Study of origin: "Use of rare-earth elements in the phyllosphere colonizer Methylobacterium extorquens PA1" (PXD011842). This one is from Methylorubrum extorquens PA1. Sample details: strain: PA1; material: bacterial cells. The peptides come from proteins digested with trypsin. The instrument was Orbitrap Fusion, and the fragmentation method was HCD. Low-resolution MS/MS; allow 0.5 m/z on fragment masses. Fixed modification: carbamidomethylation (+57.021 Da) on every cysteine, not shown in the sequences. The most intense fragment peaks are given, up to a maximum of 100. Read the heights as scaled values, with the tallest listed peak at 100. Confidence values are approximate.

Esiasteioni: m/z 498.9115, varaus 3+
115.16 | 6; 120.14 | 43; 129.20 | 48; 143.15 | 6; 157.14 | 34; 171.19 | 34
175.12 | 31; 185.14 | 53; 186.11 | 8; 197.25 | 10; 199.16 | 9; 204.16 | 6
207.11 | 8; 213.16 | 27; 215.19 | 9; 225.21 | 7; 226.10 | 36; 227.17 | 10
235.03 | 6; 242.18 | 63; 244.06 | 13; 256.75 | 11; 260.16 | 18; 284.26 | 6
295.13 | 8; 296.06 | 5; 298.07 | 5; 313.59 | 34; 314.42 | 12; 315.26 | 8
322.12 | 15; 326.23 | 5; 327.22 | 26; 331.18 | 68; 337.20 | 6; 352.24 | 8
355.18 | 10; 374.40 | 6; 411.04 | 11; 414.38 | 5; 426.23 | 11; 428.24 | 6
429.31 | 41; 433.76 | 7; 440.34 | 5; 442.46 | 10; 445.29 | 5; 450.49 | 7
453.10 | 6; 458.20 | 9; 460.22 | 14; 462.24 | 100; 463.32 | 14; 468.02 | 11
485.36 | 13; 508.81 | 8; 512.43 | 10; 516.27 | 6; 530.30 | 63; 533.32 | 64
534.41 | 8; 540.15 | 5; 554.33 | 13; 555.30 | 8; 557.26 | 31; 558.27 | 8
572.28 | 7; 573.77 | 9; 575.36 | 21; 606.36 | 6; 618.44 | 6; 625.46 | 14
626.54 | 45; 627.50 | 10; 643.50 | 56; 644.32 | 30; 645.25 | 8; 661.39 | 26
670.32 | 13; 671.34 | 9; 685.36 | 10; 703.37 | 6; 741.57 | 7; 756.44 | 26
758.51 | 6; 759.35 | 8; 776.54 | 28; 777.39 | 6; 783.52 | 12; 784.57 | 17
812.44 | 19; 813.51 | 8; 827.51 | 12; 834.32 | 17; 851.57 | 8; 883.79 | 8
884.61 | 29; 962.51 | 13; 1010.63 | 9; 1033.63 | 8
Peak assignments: 175.12: y1 +R, 331.18: y3 +GV, 462.24: y4 +M, 533.32: y5 +A, 661.39: y6 +Q, 1010.63: y9 +SFD, 618.44: y11^2+ +PQ, 260.16: b2 +KM, 485.36: b4 +PQ, 572.28: b5 +S, 834.32: b7 +FD, 962.51: b8 +Q, 1033.63: b9 +A, 157.14: y1-H2O, 445.29: y4-NH3, 516.27: y5-NH3, 759.35: y7-NH3, 242.18: b2-H2O, 554.33: b5-H2O, 573.77: b10-H2O^2+, 120.14: imm. F, 463.32: y4 isotope, 534.41: y5 isotope
Peptide call: KMPQSFDQAMGVR (confidence 99%)
Monoisotopic mass: 1493.7119 Da
Precursor mass error: +0.5 ppm
Matched intensity: 34%
Observed mass: 1493.713 Da
Residues the ladder does not order: K1-M2, P3-Q4, F6-D7, G11-V12